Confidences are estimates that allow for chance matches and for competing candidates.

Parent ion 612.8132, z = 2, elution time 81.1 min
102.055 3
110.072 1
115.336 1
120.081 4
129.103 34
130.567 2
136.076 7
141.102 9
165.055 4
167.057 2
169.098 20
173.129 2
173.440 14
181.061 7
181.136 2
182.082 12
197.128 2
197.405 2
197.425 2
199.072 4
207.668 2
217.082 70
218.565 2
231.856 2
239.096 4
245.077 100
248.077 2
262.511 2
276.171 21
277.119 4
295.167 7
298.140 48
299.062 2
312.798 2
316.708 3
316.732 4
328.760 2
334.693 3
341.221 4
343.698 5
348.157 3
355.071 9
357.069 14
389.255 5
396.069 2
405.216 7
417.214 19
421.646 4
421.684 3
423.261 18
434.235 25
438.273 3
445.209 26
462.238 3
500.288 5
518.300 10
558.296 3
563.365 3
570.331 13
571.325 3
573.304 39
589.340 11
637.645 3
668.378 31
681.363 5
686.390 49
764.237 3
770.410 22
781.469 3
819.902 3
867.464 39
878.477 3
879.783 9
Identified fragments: 102.055 (Imm-E) | 120.081 (Imm-F) | 136.076 (Imm-Y) | 182.082 (y1+) | 217.082 (a2+) | 245.077 (b2+) | 295.167 (y2+) | 298.140 (int. PAE) | 348.157 (int. AEF) | 389.255 (int. FKL) | 405.216 (int. EFK) | 423.261 (y3+) | 434.235 (y7++) | 445.209 (int. PAEF) | 518.300 (int. EFKL) | 570.331 (y4+) | 573.304 (int. PAEFK) | 681.363 (y5-H2O+) | 686.390 (int. PAEFKL) | 770.410 (y6+) | 867.464 (y7+)
Candidates:
#1 DELPAEFKLY, 99%
Modifications: none; Chemical formula: C58H85N11O18; Calculated mass: 1223.6074 Da; Bond coverage: 7 of 9

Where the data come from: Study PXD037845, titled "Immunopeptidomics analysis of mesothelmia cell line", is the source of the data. The material is from Homo sapiens. The peptides were measured without protease digestion. The instrument was Orbitrap Fusion.